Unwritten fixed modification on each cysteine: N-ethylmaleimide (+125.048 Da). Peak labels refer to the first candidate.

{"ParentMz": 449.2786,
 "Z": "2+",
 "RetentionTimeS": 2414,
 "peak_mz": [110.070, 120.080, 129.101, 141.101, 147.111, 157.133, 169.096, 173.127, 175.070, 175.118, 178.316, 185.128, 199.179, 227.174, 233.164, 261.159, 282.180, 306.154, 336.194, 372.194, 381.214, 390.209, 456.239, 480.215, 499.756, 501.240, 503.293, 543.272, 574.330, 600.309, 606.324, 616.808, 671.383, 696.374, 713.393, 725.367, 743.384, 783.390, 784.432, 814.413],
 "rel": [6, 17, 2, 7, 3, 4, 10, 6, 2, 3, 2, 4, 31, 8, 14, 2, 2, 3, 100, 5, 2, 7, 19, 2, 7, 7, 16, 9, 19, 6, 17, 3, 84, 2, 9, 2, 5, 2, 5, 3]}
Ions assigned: 141.101 is internal PA-CO; 157.133 is internal AI-CO; 169.096 is internal PA; 175.118 is y(1); 185.128 is internal AI; 199.179 is a(2); 227.174 is b(2); 282.180 is internal IPA; 336.194 is y(6)^2; 372.194 is y(3)-H2O; 390.209 is y(3); 503.293 is y(4); 574.330 is y(5); 671.383 is y(6)
Best match: IIPAIQSR (confidence 95%)
Mods: none; Chemical formula: C40H72N12O11; Monoisotopic mass: 896.5444 Da; Mass error: -1.9 ppm; Explained intensity: 66%; Bonds covered: 5 of 7; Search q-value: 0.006; Observed mass: 896.543 Da; Order not fixed by the main ion series: Q6-S7

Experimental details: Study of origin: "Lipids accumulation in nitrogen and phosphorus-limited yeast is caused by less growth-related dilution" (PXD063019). Species in the dataset: Yarrowia lipolytica and Rhodotorula toruloides. Sample details: strain: IFO0880; material: cells; method: label-free data-dependent acquisition, Orbitrap Fusion Lumos. Enzymatic digestion was performed using trypsin. Fragmentation method: HCD.